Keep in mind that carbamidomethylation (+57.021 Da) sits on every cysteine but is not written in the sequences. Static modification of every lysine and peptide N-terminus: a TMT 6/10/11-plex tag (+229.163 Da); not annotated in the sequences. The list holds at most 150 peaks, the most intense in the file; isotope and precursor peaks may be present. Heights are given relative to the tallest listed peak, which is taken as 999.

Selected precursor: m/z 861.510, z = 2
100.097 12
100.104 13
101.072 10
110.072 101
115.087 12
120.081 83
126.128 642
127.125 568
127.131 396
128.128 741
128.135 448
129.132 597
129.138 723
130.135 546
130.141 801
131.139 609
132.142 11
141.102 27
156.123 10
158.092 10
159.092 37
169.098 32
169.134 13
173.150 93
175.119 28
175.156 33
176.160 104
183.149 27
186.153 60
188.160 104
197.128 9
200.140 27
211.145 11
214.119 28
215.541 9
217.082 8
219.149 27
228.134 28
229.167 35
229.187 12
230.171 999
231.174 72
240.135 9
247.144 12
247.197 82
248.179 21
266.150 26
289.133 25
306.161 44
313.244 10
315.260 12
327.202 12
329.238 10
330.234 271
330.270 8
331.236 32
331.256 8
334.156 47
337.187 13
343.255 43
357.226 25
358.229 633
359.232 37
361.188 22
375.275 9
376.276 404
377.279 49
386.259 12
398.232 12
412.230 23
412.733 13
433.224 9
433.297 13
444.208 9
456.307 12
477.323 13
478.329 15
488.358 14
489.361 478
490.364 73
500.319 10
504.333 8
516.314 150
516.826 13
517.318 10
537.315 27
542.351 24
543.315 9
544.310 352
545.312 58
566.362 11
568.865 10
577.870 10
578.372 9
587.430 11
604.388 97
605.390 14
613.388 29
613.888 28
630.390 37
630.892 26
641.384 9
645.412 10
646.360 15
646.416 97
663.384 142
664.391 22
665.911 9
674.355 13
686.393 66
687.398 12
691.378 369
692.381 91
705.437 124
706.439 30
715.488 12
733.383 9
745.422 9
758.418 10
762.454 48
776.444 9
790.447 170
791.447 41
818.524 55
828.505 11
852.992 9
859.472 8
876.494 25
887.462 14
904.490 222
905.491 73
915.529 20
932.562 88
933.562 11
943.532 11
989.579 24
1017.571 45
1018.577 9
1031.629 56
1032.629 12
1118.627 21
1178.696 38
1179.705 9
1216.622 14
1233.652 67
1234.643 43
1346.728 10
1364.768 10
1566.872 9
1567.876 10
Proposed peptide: QWFVNITDIK (almost certain)
Molecular formula: C76[13C]8H130N16[15N]2O20
Calculated monoisotopic mass: 1720.9918 Da
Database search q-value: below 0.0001
Protein's organism: Mus musculus
Order not fixed by the main ion series: none
Labelled peaks:
230.171,tag ion
130.141,reporter ion
128.128,reporter ion
129.138,reporter ion
126.128,reporter ion
358.229,b1
131.139,reporter ion
129.132,reporter ion
127.125,reporter ion
130.135,reporter ion
489.361,y2
128.135,reporter ion
376.276,y1
127.131,reporter ion
691.378,b3
544.310,b2
330.234,a1
904.490,b5
790.447,b4
516.314,y7^2
663.384,a3
705.437,y4
604.388,y3
692.381,b3 13C
932.562,y6
120.081,immonium F
905.491,b5 13C
490.364,y2 13C
231.174,tag ion 13C
1233.652,b8
545.312,b2 13C
1031.629,y7
818.524,y5
377.279,y1 13C
762.454,a4
334.156,internal WF
1017.571,b6
306.161,internal WF-CO
791.447,b4 13C
1178.696,y8
359.232,b1 13C
159.092,immonium W
331.236,a1 13C
706.439,y4 13C
214.119,internal VN
228.134,internal NI
219.149,internal FV-CO
200.140,internal NI-CO
876.494,a5
989.579,a6
361.188,internal FVN
664.391,a3 13C
1118.627,b7
915.529,y6-NH3
1216.622,b8-NH3
887.462,b5-NH3
605.390,y3 13C
674.355,b3-NH3
327.202,internal VNI
1032.629,y7 13C
247.144,internal FV
933.562,y6 13C
132.142,reporter ion 13C
1364.768,y9
101.072,immonium Q
1346.728,b9
1018.577,b6 13C
1179.705,y8 13C
433.224,internal WFV
444.208,internal NITD
852.992,prec-NH3^2
217.082,internal TD

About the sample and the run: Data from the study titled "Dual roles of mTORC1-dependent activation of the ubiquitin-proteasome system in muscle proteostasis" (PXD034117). This sample is of Mus musculus origin. The protease here was trypsin. Instrument of acquisition: Q Exactive HF.